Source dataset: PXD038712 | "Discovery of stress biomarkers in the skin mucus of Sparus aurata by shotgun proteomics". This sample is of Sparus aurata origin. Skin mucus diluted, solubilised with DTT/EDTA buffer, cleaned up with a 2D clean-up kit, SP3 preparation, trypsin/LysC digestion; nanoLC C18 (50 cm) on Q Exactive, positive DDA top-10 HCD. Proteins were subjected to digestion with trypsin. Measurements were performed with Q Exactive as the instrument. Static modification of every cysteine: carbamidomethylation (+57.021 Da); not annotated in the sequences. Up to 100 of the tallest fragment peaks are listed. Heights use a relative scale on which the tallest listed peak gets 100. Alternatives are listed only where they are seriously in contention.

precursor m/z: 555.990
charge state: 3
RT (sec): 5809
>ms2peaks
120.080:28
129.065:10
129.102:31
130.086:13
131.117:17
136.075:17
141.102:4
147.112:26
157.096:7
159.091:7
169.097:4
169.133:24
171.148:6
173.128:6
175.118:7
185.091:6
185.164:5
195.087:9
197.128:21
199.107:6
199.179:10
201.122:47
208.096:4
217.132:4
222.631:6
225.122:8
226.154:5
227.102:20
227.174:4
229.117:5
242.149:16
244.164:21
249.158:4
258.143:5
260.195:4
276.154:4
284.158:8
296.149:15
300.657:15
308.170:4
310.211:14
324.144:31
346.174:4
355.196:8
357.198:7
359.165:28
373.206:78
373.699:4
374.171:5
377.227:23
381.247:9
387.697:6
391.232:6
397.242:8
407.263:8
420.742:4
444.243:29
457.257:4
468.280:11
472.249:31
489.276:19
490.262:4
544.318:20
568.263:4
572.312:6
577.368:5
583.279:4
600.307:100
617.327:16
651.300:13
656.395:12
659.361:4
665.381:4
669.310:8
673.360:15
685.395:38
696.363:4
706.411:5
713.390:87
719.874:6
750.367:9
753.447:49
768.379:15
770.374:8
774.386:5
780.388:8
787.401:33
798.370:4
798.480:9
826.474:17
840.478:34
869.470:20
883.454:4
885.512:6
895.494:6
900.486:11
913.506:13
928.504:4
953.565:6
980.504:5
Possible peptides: {"RSDIQLLSPVLAPEK": 0.99}
Modified residues: none; Molecular formula: C74H128N20O23; Calculated mass: 1664.9461 Da; Matched intensity: 65%; Backbone bonds with an ion: 11 of 14; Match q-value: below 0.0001; Organism: Sparus aurata; Residues whose order the peaks leave open: R1-D3, V10-L11
Fragment annotation: 129.102 y1-H2O | 130.086 y1-NH3 | 141.102 internal-AP-CO | 147.112 y1 | 157.096 internal-SP-CO | 169.097 internal-AP | 169.133 internal-PV-CO | 173.128 internal-LS-CO | 185.091 internal-SP | 197.128 internal-PV | 199.107 internal-PE-CO | 199.179 internal-LL-CO | 201.122 internal-LS | 227.102 internal-PE | 227.174 internal-LL | 229.117 internal-DI | 242.149 internal-IQ | 258.143 y2-H2O | 276.154 y2 | 284.158 internal-SPV | 300.657 b5²⁺ | 310.211 internal-PVL | 355.196 y3-H2O | 357.198 b6²⁺ | 359.165 b3 | 373.206 y3 | 377.227 y7²⁺ | 381.247 internal-PVLA | 397.242 internal-LSPV | 420.742 y8²⁺ | 444.243 y4 | 457.257 b8²⁺ | 468.280 y9-H2O²⁺ | 472.249 b4 | 572.312 a5 | 583.279 b5-NH3 | 600.307 b5 | 656.395 y6 | 685.395 a6 | 696.363 b6-NH3 | 713.390 b6 | 753.447 y7 | 798.480 a7 | 826.474 b7 | 840.478 y8 | 885.512 a8 | 895.494 b8-H2O | 913.506 b8 | 953.565 y9
Probably mixed in: HWPFTVINEGSRPK/3 at m/z 556.63, with 244.164 y2 | 324.144 b2 | 544.318 y5 | 568.263 b4 | 669.310 b5 | 673.360 y6 | 768.379 b6 | 787.401 y7 | 900.486 y8